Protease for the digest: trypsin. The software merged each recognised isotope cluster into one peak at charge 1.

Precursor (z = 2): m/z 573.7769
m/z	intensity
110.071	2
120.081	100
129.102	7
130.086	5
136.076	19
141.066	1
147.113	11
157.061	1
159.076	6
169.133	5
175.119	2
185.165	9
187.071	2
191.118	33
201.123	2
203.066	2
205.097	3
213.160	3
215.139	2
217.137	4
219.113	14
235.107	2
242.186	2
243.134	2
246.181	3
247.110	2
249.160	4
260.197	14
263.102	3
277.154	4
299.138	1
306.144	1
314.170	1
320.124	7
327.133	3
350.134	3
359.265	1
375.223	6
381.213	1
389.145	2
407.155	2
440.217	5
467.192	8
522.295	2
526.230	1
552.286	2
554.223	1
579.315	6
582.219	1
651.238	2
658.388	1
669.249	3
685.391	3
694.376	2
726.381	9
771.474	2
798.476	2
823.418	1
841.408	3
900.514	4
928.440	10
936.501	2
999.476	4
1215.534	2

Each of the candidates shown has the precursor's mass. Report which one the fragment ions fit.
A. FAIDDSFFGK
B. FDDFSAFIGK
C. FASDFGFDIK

C, FASDFGFDIK. Series b and y, matched ions: 4 for A, 3 for B and 11 for C.

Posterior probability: 99%
Peaks accounted for:
120.08: imm(F)
129.10: y1-18
130.09: y1-17
141.07: internal AS-18
147.11: y1
159.08: internal AS
191.12: a2
203.07: internal SD
205.10: internal FG
219.11: b2
235.11: internal DF-28
242.19: y2-18
260.20: y2
263.10: internal DF
306.14: b3
320.12: internal DFG
350.13: internal SDF
375.22: y3
407.16: internal SDFG
467.19: internal DFGF
522.30: y4
579.32: y5
726.38: y6
841.41: y7
928.44: y8
999.48: y9